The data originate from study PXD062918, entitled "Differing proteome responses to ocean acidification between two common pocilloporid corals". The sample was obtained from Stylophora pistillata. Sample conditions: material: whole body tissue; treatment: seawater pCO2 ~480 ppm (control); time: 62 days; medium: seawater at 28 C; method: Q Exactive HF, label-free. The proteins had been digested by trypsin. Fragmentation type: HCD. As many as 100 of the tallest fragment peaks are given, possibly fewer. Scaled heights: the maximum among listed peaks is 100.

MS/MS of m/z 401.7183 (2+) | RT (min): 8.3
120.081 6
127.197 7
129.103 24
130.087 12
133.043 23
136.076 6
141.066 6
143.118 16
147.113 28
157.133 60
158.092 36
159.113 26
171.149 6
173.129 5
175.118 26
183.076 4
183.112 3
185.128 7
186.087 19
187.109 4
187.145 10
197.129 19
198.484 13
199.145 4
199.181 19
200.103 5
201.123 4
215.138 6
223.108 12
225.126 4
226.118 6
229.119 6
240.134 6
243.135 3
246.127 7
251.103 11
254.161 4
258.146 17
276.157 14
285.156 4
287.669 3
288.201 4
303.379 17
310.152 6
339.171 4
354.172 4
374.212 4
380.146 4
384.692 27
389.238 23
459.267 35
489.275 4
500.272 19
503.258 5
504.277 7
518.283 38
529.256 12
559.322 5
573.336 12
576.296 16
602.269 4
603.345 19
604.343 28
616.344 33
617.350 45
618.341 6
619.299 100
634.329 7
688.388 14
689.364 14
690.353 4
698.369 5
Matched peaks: y1+ 147.113; y2+ 276.157; y3+ 389.238; y4+ 518.283; y5+ 617.350; y6+ 688.388; b2+ 186.087; b3+ 285.156; y1-H2O+ 129.103; y1-NH3+ 130.087; y2-H2O+ 258.146; y4-H2O+ 500.272; a2+ 158.092
Interpretation: NAVELEK
How sure: 0.99
Molecular formula: C34H59N9O13
Calculated mass: 801.4232 Da
Precursor error: -1.5 ppm
Share of listed intensity explained: 29%
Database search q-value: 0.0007
Protein match: Microtubule-actin cross-linking factor 1, isoforms 1/2/3/5 (MACF1, A0A2B4SNH0)
Location: 11360-11366
Taxon: Stylophora pistillata